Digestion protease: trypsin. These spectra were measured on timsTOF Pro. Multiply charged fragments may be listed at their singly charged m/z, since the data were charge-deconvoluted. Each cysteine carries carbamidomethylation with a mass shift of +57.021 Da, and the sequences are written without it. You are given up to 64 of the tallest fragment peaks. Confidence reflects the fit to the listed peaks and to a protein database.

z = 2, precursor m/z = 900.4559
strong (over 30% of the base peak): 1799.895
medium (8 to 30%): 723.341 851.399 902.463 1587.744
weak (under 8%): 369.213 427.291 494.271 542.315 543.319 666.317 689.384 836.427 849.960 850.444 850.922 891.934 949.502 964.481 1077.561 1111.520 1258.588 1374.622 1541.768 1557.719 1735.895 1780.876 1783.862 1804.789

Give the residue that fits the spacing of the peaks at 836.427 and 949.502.
Peak-to-peak difference 113.075; matches leucine or isoleucine (L/I), residue mass 113.084.

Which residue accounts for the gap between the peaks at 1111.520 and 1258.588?
The two peaks differ by 147.068; this matches phenylalanine (F), residue mass 147.068.

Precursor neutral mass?
The neutral mass is 1798.897 Da, from (m/z − 1.00728) × 2.

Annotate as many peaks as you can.
494.27 = y4, 666.32 = y6 +GD, 723.34 = y7 +G, 851.40 = y8 +Q, 964.48 = y9 +I, 1111.52 = y10 +M[Oxidation], 1258.59 = y11 +F, 1587.74 = y13 +K[hydroxyisobutyryl]D, 850.92 = y14^2 +I, 427.29 = b3 +VIK[hydroxyisobutyryl], 542.32 = b4 +D, 689.38 = b5 +F, 836.43 = b6 +M[Oxidation], 949.50 = b7 +I, 1077.56 = b8 +Q, 891.93 = p-NH3^2, 1799.90 = p

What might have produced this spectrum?
VIK[hydroxyisobutyryl]DFM[Oxidation]IQGGDFTAR
Conf.: fairly high

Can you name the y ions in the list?
y4, y6, y7, y8, y9, y10, y11, y13 and y14.

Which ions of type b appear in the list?
b3, b4, b5, b6, b7 and b8.